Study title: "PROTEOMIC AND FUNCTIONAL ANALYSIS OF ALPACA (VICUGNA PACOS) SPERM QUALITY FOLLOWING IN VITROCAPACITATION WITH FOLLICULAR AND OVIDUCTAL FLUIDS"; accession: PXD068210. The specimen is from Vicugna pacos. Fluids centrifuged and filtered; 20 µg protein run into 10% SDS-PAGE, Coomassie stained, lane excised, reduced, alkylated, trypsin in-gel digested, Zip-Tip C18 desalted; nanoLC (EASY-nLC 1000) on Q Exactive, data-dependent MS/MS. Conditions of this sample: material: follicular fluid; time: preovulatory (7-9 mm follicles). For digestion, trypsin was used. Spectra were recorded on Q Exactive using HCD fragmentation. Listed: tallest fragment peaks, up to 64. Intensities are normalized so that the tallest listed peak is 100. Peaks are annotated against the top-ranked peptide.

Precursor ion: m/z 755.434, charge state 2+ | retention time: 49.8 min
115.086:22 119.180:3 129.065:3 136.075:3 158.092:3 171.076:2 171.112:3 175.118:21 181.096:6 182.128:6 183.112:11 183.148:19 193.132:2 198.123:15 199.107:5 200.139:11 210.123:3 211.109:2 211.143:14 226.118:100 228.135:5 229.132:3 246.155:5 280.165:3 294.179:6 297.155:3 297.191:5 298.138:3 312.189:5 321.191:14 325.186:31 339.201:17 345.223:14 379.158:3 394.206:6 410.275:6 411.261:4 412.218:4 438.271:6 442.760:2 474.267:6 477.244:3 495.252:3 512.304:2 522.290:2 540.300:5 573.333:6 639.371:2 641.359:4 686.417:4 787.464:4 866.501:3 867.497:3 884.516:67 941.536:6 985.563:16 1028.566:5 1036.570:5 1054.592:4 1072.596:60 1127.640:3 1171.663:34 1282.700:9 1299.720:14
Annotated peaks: 158.092 [y1-17]; 171.112 [internal VA]; 175.118 [y1]; 181.096 [internal TP-18]; 183.148 [a2]; 193.132 [b2-18]; 198.123 [internal PQ-28]; 199.107 [internal TP]; 200.139 [internal QV-28]; 211.143 [b2]; 226.118 [internal PQ]; 228.135 [internal QV]; 229.132 [y2-17]; 246.155 [y2]; 294.179 [internal PTL-18]; 312.189 [internal PTL]; 321.191 [b3-18]; 325.186 [internal PQV]; 339.201 [b3]; 345.223 [y3]; 410.275 [a4]; 411.261 [internal PTLV]; 412.218 [internal PQVS]; 438.271 [b4]; 442.760 [y8^2]; 474.267 [y4]; 540.300 [internal PTLVE]; 573.333 [y5]; 639.371 [internal PTLVEV]; 641.359 [y12-18^2]; 686.417 [y6]; 787.464 [y7]; 866.501 [y8-18]; 867.497 [y8-17]; 884.516 [y8]; 985.563 [y9]; 1054.592 [y10-18]; 1072.596 [y10]; 1171.663 [y11]; 1282.700 [y12-17]; 1299.720 [y12]
Putative peptide: LPQVSTPTLVEVAR, 0.99
Intensity explained: 84%
Bonds covered: 12 of 13
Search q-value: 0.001
Organism: Vicugna pacos
Neutral mass: 1508.853 Da
Residues whose order the peaks leave open: L1-P2